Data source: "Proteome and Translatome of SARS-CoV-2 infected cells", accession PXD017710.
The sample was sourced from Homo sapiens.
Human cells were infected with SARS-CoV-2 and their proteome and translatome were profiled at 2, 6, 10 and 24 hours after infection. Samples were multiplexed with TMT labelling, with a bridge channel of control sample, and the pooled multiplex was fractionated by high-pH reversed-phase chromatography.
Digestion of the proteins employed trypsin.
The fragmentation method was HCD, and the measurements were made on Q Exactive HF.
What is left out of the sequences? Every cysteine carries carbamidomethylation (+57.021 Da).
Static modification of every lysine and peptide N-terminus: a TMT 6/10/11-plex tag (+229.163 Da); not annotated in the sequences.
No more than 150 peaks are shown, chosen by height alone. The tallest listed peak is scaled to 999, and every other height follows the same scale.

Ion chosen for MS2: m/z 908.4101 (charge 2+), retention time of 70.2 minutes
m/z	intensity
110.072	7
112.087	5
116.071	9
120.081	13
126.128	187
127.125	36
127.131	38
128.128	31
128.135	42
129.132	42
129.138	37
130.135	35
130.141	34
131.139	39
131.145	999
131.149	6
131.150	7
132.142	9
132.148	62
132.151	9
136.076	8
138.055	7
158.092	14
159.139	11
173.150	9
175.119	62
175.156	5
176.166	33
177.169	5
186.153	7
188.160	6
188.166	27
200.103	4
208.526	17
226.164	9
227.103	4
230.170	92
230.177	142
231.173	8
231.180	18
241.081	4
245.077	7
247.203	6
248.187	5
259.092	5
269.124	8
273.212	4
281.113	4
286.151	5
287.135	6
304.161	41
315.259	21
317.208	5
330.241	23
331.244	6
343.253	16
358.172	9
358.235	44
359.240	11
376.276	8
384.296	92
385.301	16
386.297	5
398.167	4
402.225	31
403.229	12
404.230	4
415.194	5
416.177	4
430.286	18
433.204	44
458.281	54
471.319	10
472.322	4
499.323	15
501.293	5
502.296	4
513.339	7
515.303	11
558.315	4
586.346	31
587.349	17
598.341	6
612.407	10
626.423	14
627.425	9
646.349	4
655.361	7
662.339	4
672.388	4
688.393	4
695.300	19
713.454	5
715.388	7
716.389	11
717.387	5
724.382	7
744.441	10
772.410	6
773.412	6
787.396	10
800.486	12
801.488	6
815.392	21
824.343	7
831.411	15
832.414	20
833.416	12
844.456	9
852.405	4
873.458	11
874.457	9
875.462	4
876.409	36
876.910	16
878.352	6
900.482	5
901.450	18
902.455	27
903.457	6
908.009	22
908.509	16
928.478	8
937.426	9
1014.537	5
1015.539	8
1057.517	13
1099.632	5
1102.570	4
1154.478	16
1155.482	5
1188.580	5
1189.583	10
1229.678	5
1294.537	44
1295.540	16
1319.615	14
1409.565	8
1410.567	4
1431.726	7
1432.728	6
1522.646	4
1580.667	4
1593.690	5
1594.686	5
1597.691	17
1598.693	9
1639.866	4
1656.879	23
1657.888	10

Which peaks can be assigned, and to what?
175.119 y1 +R
304.161 y2 +E
433.204 y3 +E
695.300 y5 +FD
824.343 y6 +E
937.426 y7 +L
1154.478 y9 +GC
343.253 b1 +L
458.281 b2 +D
515.303 b3 +G
662.339 b4 +M(ox)
158.092 y1-17
286.151 y2-18
287.135 y2-17
415.194 y3-18
416.177 y3-17
1294.537 y11-64
1409.565 y12-64
598.341 b4-64
655.361 b5-64
815.392 b6-64
928.478 b7-64
1057.517 b8-64
1319.615 b10-64
315.259 a1
430.286 a2
876.409 precursor-64(2+)
112.087 R-17 immonium
120.081 F immonium
230.170 cleaved tag
126.128 reporter
127.125 reporter
127.131 reporter
128.128 reporter
128.135 reporter
129.132 reporter
129.138 reporter
130.135 reporter
130.141 reporter
131.139 reporter
131.145 reporter
131.149 reporter
131.150 reporter
231.173 cleaved tag iso1
876.910 precursor-64(2+) iso1
1155.482 y9 iso1
1295.540 y11-64 iso1
1410.567 y12-64 iso1

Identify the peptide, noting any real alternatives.
LDGM(ox)GCLEFDEER - 99%

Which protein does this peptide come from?
Core-binding factor subunit beta (CBFB, Q13951), residues 119 to 131.

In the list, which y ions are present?
y1, y2, y3, y5, y6, y7 and y9.

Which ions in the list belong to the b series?
b1, b2, b3 and b4.

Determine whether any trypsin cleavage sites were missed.
None present.